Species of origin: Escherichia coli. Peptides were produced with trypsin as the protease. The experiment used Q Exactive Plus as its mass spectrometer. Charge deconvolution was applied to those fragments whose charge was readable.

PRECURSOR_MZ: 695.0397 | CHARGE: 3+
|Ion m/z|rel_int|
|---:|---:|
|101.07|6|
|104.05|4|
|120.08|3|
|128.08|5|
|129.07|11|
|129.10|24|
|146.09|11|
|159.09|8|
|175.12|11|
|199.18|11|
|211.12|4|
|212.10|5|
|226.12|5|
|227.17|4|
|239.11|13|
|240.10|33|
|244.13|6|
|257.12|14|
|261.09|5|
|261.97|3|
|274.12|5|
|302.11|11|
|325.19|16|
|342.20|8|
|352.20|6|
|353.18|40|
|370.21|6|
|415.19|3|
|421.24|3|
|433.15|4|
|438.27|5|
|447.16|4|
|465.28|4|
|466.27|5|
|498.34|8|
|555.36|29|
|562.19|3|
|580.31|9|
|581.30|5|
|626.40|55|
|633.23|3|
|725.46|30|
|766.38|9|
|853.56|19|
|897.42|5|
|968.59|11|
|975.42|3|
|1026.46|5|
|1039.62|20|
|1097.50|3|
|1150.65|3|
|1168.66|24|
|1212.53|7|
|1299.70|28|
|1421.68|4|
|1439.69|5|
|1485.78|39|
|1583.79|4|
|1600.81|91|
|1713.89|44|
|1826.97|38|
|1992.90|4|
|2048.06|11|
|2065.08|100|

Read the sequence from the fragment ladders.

The neutral mass calculated from the precursor m/z 695.0397 and charge 3+ is 2082.097 Da.

y ladder from the C-terminus, baseline water + proton = 19.018:
y1 175.12: +156.10 = R
y(n) 498.34: +323.22 = a gap of unknown composition
y(n) 555.36: +57.02 = G
y(n) 626.40: +71.04 = A
y(n) 725.46: +99.06 = V
y(n) 853.56: +128.10 = K
y(n) 968.59: +115.03 = D
y(n) 1039.62: +71.03 = A
y(n) 1168.66: +129.04 = E
y(n) 1299.70: +131.04 = M
y(n) 1485.78: +186.08 = W
y(n) 1600.81: +115.03 = D
y(n) 1713.89: +113.08 = L/I
y(n) 1826.97: +113.08 = L/I
Last y ion to MH+: 256.13 = a gap that fits K + Q, or Q + Q (order open)

From a start of one proton (1.007), the b ions read from the N-terminal end:
b2 257.12: +256.11 = possibly Q + Q
b3 370.21: +113.09 = L/I

That gives [256.11]LLDWMEADKVAG[323.22]R; these steps do not settle the rest. L stands for leucine or isoleucine, which have the same mass.

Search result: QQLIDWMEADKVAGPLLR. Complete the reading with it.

- QQ: calculated 256.117, observed 256.11
- PLL: calculated 323.221, observed 323.22
The peptide's calculated mass is 2082.093 Da.

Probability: 99%
Assignments: 101.07: a1, 104.05: M immonium, 129.07: internal AG, 159.09: W immonium, 175.12: y1, 199.18: internal LI-CO, 226.12: internal AGP, 227.17: internal LI, 239.11: b2-H2O, 240.10: b2-NH3, 244.13: internal DK, 257.12: b2, 261.09: internal ME, 274.12: internal DW-CO, 302.11: internal DW, 325.19: internal VAGP, 342.20: internal LID, 352.20: b3-H2O, 353.18: b3-NH3, 370.21: b3, 415.19: internal IDW, 433.15: internal DWM, 465.28: b4-H2O, 466.27: b4-NH3, 498.34: y4, 555.36: y5, 562.19: internal DWME, 580.31: b5-H2O, 626.40: y6, 725.46: y7, 766.38: b6-H2O, 853.56: y8, 897.42: b7-H2O, 968.59: y9, 1026.46: b8-H2O, 1039.62: y10, 1097.50: b9-H2O, 1150.65: y11-H2O, 1168.66: y11, 1212.53: b10-H2O, 1299.70: y12, 1439.69: b12-H2O, 1485.78: y13, 1583.79: y14-NH3, 1600.81: y14, 1713.89: y15, 1826.97: y16